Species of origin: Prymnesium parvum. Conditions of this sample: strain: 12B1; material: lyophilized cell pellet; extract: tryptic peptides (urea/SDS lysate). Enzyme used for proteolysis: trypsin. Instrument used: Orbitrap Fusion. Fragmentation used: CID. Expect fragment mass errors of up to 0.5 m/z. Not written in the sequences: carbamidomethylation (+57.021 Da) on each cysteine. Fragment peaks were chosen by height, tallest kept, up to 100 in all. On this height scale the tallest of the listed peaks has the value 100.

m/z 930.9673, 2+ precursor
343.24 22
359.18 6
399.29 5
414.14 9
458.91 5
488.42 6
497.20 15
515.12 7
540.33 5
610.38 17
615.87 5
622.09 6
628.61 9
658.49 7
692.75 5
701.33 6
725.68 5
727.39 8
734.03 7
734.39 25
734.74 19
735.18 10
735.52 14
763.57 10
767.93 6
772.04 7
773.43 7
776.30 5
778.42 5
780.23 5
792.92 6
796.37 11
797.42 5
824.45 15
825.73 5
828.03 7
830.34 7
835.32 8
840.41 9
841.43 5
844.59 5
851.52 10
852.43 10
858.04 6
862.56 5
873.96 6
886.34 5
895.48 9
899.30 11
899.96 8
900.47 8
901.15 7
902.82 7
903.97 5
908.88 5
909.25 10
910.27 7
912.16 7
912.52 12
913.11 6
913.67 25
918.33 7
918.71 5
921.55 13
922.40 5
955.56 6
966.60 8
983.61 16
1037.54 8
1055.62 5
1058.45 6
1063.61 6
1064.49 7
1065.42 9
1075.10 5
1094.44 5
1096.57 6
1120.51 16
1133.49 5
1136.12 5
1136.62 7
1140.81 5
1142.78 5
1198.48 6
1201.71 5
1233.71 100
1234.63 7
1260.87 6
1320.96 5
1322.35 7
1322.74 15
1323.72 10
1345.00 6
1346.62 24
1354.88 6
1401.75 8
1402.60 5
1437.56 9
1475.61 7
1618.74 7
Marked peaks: y7 778.42, y9 +ST 966.60, y10 +A 1037.54, y12 +PV 1233.71, y13 +L 1346.62, y14 +E 1475.61, b5 515.12, b8 +LPV 824.45, b9 +A 895.48, b5-18 497.20, b6-18 610.38, b11-18 1065.42, a8 796.37, a11 1055.62, y12 iso1 1234.63
Candidate sequences:
1. SQGLELPVASTADSVMQK | 90%
Elemental formula: C78H133N21O29S
Theoretical neutral mass: 1859.9299 Da
Precursor error: -5.3 ppm
Explained intensity: 27%
Bonds covered: 6 of 17
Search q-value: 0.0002
Source protein: 3-hydroxyisobutyrate dehydrogenase (AB1Y20_001910, A0AB34J7C1)
Residues: 254-271
Taxon: Prymnesium parvum